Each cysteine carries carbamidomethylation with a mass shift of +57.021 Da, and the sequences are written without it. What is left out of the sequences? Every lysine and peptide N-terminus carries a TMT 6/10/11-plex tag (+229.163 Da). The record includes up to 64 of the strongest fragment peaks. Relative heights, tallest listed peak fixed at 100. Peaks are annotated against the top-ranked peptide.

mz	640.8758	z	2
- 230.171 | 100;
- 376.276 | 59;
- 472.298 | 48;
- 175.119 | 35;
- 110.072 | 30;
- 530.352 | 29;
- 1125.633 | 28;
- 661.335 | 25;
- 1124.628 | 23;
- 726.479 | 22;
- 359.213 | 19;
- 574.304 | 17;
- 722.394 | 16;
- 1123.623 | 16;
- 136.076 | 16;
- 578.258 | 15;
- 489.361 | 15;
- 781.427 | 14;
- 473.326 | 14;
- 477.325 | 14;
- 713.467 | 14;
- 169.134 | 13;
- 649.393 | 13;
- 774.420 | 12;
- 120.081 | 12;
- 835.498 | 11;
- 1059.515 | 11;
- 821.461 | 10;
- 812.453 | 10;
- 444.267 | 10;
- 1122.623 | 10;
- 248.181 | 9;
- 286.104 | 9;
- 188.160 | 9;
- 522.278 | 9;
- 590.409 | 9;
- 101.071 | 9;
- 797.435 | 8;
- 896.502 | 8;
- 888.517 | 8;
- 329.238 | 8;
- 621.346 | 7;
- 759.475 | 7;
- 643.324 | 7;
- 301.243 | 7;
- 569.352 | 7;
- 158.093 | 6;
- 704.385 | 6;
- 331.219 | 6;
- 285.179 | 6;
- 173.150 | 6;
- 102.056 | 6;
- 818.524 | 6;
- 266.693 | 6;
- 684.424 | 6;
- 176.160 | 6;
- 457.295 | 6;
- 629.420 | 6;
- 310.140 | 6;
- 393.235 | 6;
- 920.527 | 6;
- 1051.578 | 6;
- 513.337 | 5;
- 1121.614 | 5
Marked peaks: 102.056 = Imm-E, 136.076 = Imm-Y, 158.093 = y1-NH3, 175.119 = y1, 230.171 = tag ion, 393.235 = b1, 522.278 = b2, 621.346 = b3, 704.385 = b4-H2O, 722.394 = b4, 759.475 = y7, 821.461 = b5, 888.517 = y8, 920.527 = b6
Assignment: YEVTVVSVR (90%)
Formula: C55[13C]4H98N13[15N]O17
Monoisotopic mass: 1279.7339 Da
Share of listed intensity explained: 26%
Source protein: Tenascin-X (TNXB, P22105)
Protein positions: 3821-3829

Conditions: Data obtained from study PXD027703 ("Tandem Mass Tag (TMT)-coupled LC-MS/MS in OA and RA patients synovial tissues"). The sample under study is from Homo sapiens. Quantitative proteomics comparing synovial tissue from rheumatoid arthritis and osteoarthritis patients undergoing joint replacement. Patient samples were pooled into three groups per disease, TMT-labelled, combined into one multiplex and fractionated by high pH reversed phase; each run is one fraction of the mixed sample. Sample conditions: run type: fraction series; material: synovial tissue; mixed groups: rheumatoid arthritis pools and osteoarthritis pools; extract: high pH reversed-phase peptide fraction. Proteolytic enzyme: trypsin. The spectra come from Q Exactive, and fragmentation was by HCD.